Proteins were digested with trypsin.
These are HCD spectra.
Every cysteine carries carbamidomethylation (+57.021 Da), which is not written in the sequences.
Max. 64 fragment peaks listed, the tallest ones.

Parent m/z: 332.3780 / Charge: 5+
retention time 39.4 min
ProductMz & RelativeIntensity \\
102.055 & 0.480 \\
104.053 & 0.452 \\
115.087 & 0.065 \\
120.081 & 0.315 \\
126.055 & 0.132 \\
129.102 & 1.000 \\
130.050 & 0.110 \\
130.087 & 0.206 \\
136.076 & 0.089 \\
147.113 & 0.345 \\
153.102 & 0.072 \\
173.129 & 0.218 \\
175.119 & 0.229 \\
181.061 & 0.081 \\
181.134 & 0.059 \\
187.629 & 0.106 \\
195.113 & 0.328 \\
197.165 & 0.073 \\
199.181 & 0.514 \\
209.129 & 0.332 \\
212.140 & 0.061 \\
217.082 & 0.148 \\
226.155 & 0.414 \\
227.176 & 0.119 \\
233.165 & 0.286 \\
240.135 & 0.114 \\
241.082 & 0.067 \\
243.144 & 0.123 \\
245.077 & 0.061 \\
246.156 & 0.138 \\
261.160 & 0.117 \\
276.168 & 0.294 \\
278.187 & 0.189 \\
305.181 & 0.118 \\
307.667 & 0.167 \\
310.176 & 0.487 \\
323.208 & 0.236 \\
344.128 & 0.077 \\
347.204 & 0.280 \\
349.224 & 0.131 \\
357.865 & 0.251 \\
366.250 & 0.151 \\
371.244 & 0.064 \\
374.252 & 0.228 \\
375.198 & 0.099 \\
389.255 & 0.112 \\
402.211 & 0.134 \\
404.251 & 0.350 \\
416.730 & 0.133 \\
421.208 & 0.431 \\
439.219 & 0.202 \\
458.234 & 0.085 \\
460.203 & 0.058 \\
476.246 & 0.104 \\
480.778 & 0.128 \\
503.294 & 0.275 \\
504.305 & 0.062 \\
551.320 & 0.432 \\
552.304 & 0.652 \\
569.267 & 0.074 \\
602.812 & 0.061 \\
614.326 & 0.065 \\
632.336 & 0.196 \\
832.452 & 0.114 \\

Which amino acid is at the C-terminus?
Residue: lysine (K).

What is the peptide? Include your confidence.
KPPMDEKSLEEARK, 99%

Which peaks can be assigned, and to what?
y_1-18 129.102
imm E 102.055
imm M 104.053
b_2 226.155
y_1 147.113
b_2-17 209.129
y_4 503.294
b_3 323.208
y_3 374.252
y_1-17 130.087
y_5 632.336
y_5-18^2+ 307.667
y_10^3+ 402.211
y_7^2+ 416.730
y_8^2+ 480.778
y_4-18^2+ 243.144
y_7 832.452
y_3^2+ 187.629
int. PMD 344.128
b_3-18^2+ 153.102
y_5-18 614.326
y_10^2+ 602.812
int. DEKS 460.203

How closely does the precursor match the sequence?
m/z (calc) = 332.3774; error = +1.9 ppm.

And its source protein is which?
Glutathione S-transferase A1 (GSTA1, P08263), residues 205 to 218; it is shared, with other genes numbering 1.

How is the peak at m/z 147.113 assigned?
The peak at m/z 147.113 is the ion y_1, which here means the last residue (K), charge 1+.